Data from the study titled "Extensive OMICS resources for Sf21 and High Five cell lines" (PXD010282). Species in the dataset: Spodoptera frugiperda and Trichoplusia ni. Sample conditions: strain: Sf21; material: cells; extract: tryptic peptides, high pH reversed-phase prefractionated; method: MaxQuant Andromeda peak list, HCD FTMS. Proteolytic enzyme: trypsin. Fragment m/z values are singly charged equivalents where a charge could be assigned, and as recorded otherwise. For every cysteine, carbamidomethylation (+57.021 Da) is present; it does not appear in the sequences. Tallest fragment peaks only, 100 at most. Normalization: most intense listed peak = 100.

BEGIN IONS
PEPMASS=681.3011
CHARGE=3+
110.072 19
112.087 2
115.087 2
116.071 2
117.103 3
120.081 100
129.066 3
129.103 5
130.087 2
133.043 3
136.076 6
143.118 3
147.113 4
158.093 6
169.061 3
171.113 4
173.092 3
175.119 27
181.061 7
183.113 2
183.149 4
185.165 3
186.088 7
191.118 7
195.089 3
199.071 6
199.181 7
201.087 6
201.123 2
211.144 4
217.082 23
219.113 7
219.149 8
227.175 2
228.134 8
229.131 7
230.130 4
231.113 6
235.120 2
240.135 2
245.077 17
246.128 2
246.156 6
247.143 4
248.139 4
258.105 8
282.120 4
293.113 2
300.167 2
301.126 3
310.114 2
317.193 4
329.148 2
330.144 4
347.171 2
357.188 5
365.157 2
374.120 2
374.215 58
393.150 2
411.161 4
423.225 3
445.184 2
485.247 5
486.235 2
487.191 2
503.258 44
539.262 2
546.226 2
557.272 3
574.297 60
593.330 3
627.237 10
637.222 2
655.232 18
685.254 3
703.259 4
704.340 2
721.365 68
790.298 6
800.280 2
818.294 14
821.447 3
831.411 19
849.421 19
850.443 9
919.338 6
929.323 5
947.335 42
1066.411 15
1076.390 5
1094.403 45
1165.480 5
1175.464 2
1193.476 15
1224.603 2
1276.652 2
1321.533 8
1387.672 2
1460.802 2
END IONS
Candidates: {"DEESGHYEFVQFAEGAAR": 0.99}
Modifications: none | Theoretical neutral mass: 2040.8813 Da | Bond coverage: 14 of 17 | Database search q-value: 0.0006 | Neutral mass: 2040.881 Da | Residues whose order the peaks leave open: D1-E2, S4-H6
Ion assignments:
ion	m/z
y1	175.119
y2	246.156
y3	317.193
y4	374.215
y5	503.258
y6	574.297
y7	721.365
y8	849.421
y11	1224.603
y12	1387.672
b2	245.077
b3	374.120
b6	655.232
b7	818.294
b8	947.335
b9	1094.403
b10	1193.476
b11	1321.533
y1-NH3	158.093
y2-NH3	229.131
y3-NH3	300.167
y4-NH3	357.188
y5-H2O	485.247
y5-NH3	486.235
y6-NH3	557.272
y7-NH3	704.340
y8-H2O	831.411
b6-H2O	637.222
b7-H2O	800.280
b8-H2O	929.323
b9-H2O	1076.390
b10-H2O	1175.464
a2	217.082
a6	627.237
a7	790.298
a8	919.338
a9	1066.411
a10	1165.480
internal-GA	129.066
internal-AE-CO	173.092
internal-FA-CO	191.118
internal-GH	195.089
internal-AE	201.087
internal-FA	219.113
internal-FV-CO	219.149
internal-VQ	228.134
internal-FV	247.143
internal-SGH	282.120
internal-YE	293.113
internal-AEGA	329.148
internal-QFA	347.171
internal-ESGH	411.161
internal-SGHY	445.184
internal-GHYE	487.191
immonium H	110.072
immonium R-NH3	112.087
immonium F	120.081
immonium Y	136.076